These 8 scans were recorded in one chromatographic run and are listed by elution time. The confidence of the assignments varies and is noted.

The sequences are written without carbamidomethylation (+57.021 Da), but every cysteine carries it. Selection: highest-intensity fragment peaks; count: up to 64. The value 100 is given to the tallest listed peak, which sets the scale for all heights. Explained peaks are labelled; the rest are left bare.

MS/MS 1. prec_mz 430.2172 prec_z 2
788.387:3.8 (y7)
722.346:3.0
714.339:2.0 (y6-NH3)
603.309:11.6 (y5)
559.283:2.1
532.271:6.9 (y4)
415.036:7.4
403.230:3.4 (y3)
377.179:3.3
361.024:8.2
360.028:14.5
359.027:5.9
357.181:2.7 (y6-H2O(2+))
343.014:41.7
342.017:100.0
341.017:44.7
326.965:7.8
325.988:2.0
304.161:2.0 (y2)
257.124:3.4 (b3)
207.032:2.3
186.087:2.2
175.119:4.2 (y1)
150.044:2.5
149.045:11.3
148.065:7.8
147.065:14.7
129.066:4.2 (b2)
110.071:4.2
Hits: {"AGQAEVER": "90%"}
Observed mass: 858.420 Da

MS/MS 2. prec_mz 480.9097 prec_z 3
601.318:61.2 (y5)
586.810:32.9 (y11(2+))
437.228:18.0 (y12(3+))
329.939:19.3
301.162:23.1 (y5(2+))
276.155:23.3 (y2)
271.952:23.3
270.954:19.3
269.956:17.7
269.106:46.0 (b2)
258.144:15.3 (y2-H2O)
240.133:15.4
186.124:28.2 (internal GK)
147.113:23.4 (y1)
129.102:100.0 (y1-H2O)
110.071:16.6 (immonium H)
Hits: {"MHGSIEGKPVEEK": "90%"}
Observed mass: 1439.707 Da

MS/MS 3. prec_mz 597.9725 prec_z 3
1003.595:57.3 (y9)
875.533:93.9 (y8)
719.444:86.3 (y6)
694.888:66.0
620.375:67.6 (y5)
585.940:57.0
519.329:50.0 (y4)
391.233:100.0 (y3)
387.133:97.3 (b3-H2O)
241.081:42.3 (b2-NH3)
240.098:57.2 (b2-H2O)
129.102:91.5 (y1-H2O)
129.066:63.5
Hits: {"EQM[Oxidation]ANAQQGVVTKPFK": "90%"}
Observed mass: 1790.896 Da

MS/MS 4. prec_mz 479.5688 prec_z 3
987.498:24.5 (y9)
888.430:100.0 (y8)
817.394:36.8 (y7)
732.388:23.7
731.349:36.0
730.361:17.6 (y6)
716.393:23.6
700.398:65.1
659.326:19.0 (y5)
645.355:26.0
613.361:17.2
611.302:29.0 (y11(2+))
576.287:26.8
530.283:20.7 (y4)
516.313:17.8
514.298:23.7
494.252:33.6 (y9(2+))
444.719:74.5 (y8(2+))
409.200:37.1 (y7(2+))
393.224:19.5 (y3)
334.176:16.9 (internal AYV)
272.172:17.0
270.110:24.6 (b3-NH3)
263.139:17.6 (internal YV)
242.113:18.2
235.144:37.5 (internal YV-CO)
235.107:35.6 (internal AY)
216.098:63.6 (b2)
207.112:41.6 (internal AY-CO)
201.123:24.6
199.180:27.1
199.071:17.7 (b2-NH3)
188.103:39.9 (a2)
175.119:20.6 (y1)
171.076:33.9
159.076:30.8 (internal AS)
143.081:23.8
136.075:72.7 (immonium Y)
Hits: {"NTAYVASAEHFAR": "99%"}
Observed mass: 1435.685 Da

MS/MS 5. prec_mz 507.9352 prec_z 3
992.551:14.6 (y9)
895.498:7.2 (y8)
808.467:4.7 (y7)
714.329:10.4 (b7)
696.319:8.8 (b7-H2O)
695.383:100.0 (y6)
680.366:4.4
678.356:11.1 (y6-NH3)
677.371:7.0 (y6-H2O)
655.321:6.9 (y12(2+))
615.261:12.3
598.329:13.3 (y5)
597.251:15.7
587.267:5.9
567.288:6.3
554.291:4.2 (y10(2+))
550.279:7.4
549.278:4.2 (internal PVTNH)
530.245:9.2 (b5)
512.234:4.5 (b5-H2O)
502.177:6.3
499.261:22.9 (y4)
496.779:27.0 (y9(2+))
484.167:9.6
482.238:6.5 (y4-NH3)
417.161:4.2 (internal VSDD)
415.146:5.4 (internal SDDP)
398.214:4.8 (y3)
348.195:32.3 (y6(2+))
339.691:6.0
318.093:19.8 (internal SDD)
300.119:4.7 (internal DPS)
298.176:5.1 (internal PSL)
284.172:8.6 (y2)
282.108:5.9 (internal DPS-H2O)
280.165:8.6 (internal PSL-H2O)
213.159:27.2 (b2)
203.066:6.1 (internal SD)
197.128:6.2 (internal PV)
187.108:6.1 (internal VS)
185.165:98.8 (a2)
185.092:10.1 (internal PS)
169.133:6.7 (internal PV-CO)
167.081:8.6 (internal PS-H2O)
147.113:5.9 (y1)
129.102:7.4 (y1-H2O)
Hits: {"LVSDDPSLPVTNHK": "99%"}
Observed mass: 1520.784 Da

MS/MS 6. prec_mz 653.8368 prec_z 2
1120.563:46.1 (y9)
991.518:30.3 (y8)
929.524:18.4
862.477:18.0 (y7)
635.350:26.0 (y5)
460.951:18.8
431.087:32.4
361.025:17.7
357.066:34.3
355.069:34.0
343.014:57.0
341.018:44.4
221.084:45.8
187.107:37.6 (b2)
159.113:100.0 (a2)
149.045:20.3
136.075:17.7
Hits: {"SVEENLELFAR": "90%"}
Observed mass: 1305.659 Da

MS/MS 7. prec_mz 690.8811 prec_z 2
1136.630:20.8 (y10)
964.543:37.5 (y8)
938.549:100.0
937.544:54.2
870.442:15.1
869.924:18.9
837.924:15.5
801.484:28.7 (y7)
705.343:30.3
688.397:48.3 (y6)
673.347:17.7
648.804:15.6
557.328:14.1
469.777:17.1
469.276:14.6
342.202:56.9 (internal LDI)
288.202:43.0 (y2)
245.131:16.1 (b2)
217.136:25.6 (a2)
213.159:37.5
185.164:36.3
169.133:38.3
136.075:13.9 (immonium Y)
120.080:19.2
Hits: {"LMTAYIATLDIR": "90%"}
Observed mass: 1379.748 Da

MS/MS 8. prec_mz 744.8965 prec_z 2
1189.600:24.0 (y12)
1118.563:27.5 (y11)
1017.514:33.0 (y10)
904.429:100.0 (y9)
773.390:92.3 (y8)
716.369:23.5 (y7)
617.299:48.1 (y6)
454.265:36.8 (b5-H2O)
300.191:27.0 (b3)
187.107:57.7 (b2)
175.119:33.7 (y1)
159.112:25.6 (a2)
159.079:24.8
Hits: {"SVLATLMGVAQGEGR": "50%", "SVLATIMGVAQGEGR": "50%"}
Observed mass: 1487.778 Da

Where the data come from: Sample conditions: material: biological traces on historical clothing; extract: SDS-PAGE single band, trypsin digest. Proteolysis was carried out with trypsin. Acquisition was done on Orbitrap Astral.